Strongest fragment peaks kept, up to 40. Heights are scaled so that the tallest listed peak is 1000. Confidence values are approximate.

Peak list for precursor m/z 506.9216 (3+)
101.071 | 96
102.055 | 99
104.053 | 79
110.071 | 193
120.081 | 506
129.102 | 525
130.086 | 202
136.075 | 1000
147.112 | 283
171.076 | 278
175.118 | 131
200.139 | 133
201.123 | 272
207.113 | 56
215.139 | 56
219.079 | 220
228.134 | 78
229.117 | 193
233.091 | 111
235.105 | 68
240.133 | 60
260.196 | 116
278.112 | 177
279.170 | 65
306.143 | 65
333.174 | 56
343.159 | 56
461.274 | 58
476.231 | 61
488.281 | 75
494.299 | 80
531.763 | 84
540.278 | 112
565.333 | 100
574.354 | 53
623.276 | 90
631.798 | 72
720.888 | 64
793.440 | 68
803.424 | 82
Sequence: DMQDILNDLKADK [highly likely]
PTMs: none | Molecular formula: C63H107N17O24S | Share of listed intensity explained: 28% | From protein: GH08937p (ND-24, Q7JYN2) | Residues: 220-232
Peak annotations:
101.071 | 96 (immonium Q)
102.055 | 99 (?)
104.053 | 79 (immonium M)
110.071 | 193 (?)
120.081 | 506 (?)
129.102 | 525 (y1-H2O)
130.086 | 202 (y1-NH3)
136.075 | 1000 (?)
147.112 | 283 (y1)
171.076 | 278 (?)
175.118 | 131 (?)
200.139 | 133 (?)
201.123 | 272 (?)
207.113 | 56 (?)
215.139 | 56 (?)
219.079 | 220 (a2)
228.134 | 78 (?)
229.117 | 193 (?)
233.091 | 111 (?)
235.105 | 68 (?)
240.133 | 60 (?)
260.196 | 116 (?)
278.112 | 177 (?)
279.170 | 65 (y5-NH3++)
306.143 | 65 (?)
333.174 | 56 (y3)
343.159 | 56 (?)
461.274 | 58 (y4)
476.231 | 61 (?)
488.281 | 75 (?)
494.299 | 80 (?)
531.763 | 84 (?)
540.278 | 112 (?)
565.333 | 100 (?)
574.354 | 53 (y5)
623.276 | 90 (?)
631.798 | 72 (?)
720.888 | 64 (?)
793.440 | 68 (?)
803.424 | 82 (y7)

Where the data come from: In terms of species, the sample is from Drosophila melanogaster. Peptides were generated by digestion with trypsin. Acquisition: HCD on Q Exactive.